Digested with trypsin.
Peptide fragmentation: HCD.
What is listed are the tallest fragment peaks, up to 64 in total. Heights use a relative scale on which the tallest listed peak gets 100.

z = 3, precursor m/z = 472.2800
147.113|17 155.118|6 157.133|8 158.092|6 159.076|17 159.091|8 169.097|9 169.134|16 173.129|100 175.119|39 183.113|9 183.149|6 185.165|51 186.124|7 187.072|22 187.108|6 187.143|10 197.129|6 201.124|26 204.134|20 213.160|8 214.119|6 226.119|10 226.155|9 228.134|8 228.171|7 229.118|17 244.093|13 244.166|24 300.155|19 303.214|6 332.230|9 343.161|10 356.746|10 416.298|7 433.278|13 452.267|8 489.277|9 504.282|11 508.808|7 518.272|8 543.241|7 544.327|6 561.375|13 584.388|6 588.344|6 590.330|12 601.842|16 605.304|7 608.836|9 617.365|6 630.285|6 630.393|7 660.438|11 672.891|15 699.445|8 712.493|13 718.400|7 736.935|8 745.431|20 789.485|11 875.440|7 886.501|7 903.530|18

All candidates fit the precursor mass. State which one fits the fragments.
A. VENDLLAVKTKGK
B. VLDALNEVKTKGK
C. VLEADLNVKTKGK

Choice B, VLDALNEVKTKGK. Matched b and y fragment ions: 8 for A, 13 for B and 8 for C.

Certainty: 0.99
Labelled peaks: 147.113 is y1 | 185.165 is a2 | 186.124 is y2-H2O | 187.108 is y2-NH3 | 204.134 is y2 | 213.160 is b2 | 300.155 is int. LDA | 332.230 is y3 | 343.161 is int. NEV | 433.278 is y4 | 452.267 is y8++ | 508.808 is y9++ | 544.327 is y10++ | 561.375 is y5 | 601.842 is y11++ | 660.438 is y6 | 789.485 is y7 | 886.501 is y8-NH3 | 903.530 is y8